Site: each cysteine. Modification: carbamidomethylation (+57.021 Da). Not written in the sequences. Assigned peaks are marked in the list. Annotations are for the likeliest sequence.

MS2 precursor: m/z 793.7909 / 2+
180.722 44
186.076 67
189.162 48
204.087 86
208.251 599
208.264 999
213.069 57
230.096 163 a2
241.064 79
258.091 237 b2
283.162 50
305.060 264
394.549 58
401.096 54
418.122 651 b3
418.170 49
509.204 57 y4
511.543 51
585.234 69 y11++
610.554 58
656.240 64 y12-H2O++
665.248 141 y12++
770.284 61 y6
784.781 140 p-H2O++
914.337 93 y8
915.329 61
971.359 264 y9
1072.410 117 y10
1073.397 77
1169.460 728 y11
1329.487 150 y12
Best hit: CPCPTGGSCTCSDK (0.99)
Theoretical neutral mass: 1585.5629 Da
Error: +2.7 ppm
Protein: Metallothionein-3 (Mt3, P28184)
Precursor neutral mass: 1585.567 Da

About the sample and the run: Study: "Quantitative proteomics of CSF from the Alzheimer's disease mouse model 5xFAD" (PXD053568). Sample from Mus musculus. Sample conditions: material: cerebrospinal fluid. Proteins were proteolysed with trypsin. Acquisition details: instrument Q Exactive HF, fragmentation HCD.